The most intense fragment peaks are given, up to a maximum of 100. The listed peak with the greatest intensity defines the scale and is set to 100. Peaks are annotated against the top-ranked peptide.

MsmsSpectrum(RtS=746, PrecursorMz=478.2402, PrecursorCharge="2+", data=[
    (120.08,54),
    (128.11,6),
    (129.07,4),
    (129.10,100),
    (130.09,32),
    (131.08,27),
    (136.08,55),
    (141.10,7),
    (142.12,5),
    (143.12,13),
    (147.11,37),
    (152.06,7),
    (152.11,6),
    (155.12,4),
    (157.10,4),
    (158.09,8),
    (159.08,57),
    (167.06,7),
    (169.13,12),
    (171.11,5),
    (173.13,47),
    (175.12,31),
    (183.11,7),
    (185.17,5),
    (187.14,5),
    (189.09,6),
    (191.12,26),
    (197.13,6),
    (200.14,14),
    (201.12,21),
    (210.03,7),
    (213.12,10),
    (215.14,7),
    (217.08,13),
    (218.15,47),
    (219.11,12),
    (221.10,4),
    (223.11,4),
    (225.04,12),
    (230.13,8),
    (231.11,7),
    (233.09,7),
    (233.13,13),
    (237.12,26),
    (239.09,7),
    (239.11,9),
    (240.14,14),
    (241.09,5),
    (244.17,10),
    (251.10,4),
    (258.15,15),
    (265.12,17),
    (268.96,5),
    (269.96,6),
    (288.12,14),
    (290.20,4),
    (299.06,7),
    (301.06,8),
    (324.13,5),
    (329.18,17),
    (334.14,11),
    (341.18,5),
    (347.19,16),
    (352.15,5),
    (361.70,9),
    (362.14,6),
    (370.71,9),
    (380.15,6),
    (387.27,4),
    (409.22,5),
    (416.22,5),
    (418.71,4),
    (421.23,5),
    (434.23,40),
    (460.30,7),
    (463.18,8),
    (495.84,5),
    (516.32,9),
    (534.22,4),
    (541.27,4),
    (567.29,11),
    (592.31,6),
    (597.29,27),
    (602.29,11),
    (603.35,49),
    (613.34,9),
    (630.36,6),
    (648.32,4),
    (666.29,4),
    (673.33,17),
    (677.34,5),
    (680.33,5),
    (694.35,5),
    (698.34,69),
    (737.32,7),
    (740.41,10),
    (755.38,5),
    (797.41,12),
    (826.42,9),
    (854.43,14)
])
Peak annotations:
m/z 147.11: y1 +K
m/z 218.15: y2 +A
m/z 347.19: y3 +E
m/z 434.23: y4 +S
m/z 597.29: y5 +Y
m/z 698.34: y6 +T
m/z 797.41: y7 +V
m/z 854.43: y8 +G
m/z 159.08: b2 +TG
m/z 258.15: b3 +V
m/z 129.10: y1-H2O
m/z 130.09: y1-NH3
m/z 200.14: y2-H2O
m/z 201.12: y2-NH3
m/z 329.18: y3-H2O
m/z 416.22: y4-H2O
m/z 680.33: y6-H2O
m/z 418.71: y8-H2O++
m/z 240.14: b3-H2O
m/z 341.18: b4-H2O
m/z 131.08: a2
m/z 288.12: int. SEA
m/z 334.14: int. TYS-H2O
m/z 352.15: int. TYS
m/z 362.14: int. YSE-H2O
m/z 380.15: int. YSE
m/z 136.08: immonium Y
Sequences that fit: {"TGVTYSEAK": 0.99}
Modifications: none | Calculated monoisotopic mass: 954.4658 Da | Precursor mass error: +0.0 ppm | Share of listed intensity explained: 48% | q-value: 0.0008 | Measured neutral mass: 954.466 Da | Order not fixed by the main ion series: none

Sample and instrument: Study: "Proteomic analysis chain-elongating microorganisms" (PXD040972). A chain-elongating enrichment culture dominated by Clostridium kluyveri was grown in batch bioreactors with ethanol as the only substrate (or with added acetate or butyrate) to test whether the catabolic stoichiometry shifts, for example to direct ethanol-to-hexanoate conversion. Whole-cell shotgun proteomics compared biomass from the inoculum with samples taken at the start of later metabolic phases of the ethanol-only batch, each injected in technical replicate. Experimental condition: organism: Clostridium kluyveri-dominated enrichment culture; material: cell pellet; medium: mineral medium. Enzyme: trypsin. Tandem mass spectra were obtained on Q Exactive by means of HCD fragmentation.